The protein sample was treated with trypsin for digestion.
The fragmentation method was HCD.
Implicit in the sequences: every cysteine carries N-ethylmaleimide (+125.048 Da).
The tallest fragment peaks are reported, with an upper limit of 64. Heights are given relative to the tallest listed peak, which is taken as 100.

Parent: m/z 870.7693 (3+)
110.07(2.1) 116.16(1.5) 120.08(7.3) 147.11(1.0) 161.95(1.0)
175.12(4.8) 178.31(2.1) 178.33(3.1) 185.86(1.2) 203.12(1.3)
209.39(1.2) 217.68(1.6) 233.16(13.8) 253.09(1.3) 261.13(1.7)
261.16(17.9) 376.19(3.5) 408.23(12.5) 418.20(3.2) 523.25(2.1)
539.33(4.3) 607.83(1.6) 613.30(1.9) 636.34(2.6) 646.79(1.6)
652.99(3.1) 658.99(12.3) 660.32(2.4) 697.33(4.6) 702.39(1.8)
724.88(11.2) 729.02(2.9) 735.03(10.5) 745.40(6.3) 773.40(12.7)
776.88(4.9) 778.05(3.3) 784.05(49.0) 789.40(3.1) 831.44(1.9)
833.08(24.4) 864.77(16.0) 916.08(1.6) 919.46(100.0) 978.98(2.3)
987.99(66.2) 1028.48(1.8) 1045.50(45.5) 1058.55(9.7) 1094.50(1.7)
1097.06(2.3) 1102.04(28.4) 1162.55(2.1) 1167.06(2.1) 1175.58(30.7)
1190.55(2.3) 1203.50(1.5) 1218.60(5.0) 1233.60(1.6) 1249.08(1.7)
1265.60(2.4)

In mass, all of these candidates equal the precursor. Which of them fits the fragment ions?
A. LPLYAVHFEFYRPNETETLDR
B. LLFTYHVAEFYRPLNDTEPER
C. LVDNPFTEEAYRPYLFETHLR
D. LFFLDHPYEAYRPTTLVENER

It's D: LFFLDHPYEAYRPTTLVENER.

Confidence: very strong
Marked peaks: 110.07 H immonium, 120.08 F immonium, 175.12 y1, 233.16 a2, 253.09 internal DH, 261.16 b2, 376.19 internal FLD, 408.23 b3, 418.20 y3, 523.25 internal FFLD, 607.83 y10^2, 636.34 b5, 724.88 y12^2, 735.03 y18^3, 745.40 a6, 773.40 b6, 776.88 b12^2, 784.05 y19^3, 789.40 y13^2, 833.08 y20^3, 864.77 p-18^3, 919.46 y15^2, 978.98 y16-18^2, 987.99 y16^2, 1045.50 y17^2, 1058.55 y9, 1097.06 b18^2, 1102.04 y18^2, 1162.55 b9, 1167.06 y19-17^2, 1175.58 y19^2, 1218.60 b20^2, 1233.60 b10